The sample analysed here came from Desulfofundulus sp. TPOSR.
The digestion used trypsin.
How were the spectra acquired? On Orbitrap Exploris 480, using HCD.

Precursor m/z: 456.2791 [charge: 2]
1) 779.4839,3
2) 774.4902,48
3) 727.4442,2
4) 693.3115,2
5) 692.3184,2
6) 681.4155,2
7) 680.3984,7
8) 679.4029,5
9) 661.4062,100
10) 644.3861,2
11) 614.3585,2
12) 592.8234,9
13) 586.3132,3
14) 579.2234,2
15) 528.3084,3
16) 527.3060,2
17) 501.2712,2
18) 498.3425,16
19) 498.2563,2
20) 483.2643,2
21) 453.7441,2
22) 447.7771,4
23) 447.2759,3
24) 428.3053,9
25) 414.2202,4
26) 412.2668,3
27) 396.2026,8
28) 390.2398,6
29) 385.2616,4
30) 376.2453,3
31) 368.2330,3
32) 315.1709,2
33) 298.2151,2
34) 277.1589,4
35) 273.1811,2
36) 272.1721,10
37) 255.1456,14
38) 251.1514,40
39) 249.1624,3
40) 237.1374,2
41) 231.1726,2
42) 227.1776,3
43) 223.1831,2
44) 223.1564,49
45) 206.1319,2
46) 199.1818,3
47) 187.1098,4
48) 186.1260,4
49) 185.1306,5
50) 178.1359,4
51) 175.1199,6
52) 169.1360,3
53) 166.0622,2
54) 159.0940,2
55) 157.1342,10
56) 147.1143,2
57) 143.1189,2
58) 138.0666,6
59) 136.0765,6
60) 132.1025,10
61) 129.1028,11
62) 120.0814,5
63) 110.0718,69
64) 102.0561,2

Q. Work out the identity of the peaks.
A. imm(H) 110.0718 | imm(Y) 136.0765 | y1+ 175.1199 | internal-II-CO 199.1818 | a2+ 223.1564 | internal-II 227.1776 | b2+ 251.1514 | y2-NH3+ 255.1456 | y2+ 272.1721 | y3-NH3+ 368.2330 | y3+ 385.2616 | internal-LYI 390.2398 | b3-H2O+ 396.2026 | b3+ 414.2202 | precursor-H2O++ 447.2759 | y4+ 498.3425 | b4+ 527.3060 | y5-NH3+ 644.3861 | y5+ 661.4062 | y6+ 774.4902

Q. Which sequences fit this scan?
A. HLYIIPR (99%)

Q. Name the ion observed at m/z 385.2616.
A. Assignment for m/z 385.2616: y3+, i.e. the last 3 residues (IPR), charge 1+.